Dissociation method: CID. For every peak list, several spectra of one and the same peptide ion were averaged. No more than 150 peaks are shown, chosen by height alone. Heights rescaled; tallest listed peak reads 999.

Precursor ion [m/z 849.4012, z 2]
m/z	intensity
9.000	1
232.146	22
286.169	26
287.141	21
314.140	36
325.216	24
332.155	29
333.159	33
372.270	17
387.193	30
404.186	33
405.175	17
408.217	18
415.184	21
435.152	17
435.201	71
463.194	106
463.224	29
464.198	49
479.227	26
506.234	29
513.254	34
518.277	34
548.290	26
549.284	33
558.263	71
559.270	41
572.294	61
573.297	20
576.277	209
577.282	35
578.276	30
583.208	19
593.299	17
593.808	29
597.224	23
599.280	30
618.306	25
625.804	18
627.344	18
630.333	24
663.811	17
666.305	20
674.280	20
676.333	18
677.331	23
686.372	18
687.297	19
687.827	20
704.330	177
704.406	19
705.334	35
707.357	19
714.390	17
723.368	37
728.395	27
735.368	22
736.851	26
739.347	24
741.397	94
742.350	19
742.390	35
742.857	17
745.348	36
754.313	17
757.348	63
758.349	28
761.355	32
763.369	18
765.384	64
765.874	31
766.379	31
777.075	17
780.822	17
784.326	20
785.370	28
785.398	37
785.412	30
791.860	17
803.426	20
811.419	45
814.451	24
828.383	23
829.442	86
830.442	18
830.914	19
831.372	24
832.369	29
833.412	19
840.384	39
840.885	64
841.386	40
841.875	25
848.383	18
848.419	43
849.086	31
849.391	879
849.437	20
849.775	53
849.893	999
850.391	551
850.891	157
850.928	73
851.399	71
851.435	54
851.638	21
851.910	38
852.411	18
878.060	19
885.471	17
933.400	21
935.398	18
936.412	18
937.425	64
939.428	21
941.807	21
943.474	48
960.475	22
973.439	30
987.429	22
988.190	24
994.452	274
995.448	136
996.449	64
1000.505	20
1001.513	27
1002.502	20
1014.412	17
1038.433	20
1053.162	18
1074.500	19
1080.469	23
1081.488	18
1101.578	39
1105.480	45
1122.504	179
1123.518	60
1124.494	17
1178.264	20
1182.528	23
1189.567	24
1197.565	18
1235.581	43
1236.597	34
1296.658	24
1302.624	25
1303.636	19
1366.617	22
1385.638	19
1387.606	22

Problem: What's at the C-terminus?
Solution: R, that is, arginine.

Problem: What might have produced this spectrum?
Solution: PSFMLQGGDFTLGDGR [99%]

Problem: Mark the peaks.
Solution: 404.186 -> y4 | 618.306 -> y6 | 765.384 -> y7 | 937.425 -> y9 | 994.452 -> y10 | 1122.504 -> y11 | 1235.581 -> y12 | 1366.617 -> y13 | 757.348 -> y14++ | 332.155 -> b3 | 463.194 -> b4 | 576.277 -> b5 | 704.330 -> b6 | 761.355 -> b7 | 933.400 -> b9 | 1080.469 -> b10 | 1105.480 -> y11-NH3 | 791.860 -> y15-H2O++ | 314.140 -> b3-H2O | 558.263 -> b5-H2O | 687.297 -> b6-NH3 | 435.201 -> a4 | 548.290 -> a5 | 676.333 -> a6 | 840.384 -> precursor-H2O++ | 840.885 -> precursor-NH3++ | 849.391 -> precursor++ | 479.227 -> SFML internal | 464.198 -> b4 isotope | 559.270 -> b5-H2O isotope | 577.282 -> b5 isotope | 705.334 -> b6 isotope | 766.379 -> y7 isotope | 841.386 -> precursor-NH3++ isotope | 841.875 -> precursor-NH3++ 2nd isotope | 849.893 -> precursor++ isotope | 850.391 -> precursor++ 2nd isotope | 850.891 -> precursor++ 3rd isotope | 995.448 -> y10 isotope | 996.449 -> y10 2nd isotope | 1081.488 -> b10 isotope | 1123.518 -> y11 isotope | 1236.597 -> y12 isotope

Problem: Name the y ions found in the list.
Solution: y4, y6, y7, y9, y10, y11, y12, y13 and y14.